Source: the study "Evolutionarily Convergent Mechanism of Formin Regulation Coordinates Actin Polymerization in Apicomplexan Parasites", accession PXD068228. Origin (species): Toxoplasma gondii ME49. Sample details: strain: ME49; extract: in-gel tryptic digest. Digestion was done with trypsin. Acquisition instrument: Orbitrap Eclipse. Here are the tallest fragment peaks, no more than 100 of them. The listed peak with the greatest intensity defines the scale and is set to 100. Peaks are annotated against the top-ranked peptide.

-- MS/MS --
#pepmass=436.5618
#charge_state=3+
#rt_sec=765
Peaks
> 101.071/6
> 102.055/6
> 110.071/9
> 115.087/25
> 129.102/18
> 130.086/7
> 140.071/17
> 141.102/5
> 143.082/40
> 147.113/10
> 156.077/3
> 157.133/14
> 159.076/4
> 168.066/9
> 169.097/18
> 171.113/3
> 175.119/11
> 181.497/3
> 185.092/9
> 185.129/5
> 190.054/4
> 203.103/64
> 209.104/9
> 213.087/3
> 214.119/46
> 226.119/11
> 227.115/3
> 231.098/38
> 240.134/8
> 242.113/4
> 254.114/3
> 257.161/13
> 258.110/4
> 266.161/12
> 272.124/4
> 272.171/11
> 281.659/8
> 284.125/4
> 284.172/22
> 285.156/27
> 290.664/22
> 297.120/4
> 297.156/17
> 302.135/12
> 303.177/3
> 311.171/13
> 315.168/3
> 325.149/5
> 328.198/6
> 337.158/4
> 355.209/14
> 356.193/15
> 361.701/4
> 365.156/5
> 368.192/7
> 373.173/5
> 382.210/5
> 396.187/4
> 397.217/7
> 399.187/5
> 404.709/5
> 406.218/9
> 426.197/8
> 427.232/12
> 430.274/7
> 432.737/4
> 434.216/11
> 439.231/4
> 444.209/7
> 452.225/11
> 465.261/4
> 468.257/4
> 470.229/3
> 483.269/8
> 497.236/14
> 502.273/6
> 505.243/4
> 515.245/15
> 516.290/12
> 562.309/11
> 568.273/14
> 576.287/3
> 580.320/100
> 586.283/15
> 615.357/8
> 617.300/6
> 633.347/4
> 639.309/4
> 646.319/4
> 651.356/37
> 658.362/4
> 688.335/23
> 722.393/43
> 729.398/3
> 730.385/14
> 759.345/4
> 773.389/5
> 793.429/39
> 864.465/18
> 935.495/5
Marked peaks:
immonium Q	101.071
immonium E	102.055
immonium H	110.071
y1-H2O	129.102
y1-NH3	130.086
internal AP-CO	141.102
y1	147.113
internal AP	169.097
a2	203.103
internal AH	209.104
b2-H2O	213.087
internal AAA	214.119
internal PQ	226.119
b2	231.098
internal AAP	240.134
internal EAA-H2O	254.114
y2-H2O	266.161
internal EAA	272.124
b3-H2O	284.125
y2	284.172
internal AAAA	285.156
y5++	290.664
internal APQ	297.156
b3	302.135
internal AAAP	311.171
y3	355.209
y7++	361.701
internal AAPQ	368.192
b4	373.173
y8++	397.217
b5-H2O	426.197
y9++	432.737
internal PQAH	434.216
b5	444.209
y10++	468.257
y4	483.269
b6-H2O	497.236
b6	515.245
b7-H2O	568.273
y5	580.320
b7	586.283
b8-H2O	639.309
y6	651.356
y7	722.393
y8	793.429
y9	864.465
Likeliest peptide: TEAAAAAAAPQAHK - near certain
Modified residues: none
Molecular formula: C55H90N18O19
Calculated monoisotopic mass: 1306.6630 Da
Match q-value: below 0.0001
Organism: Toxoplasma gondii
Another precursor seems to contribute: AANVQNVR, 2+, precursor 436.24. Ions: b2 143.082, y1 175.119, b4 356.193, y4 516.290, y5 615.357, y6 729.398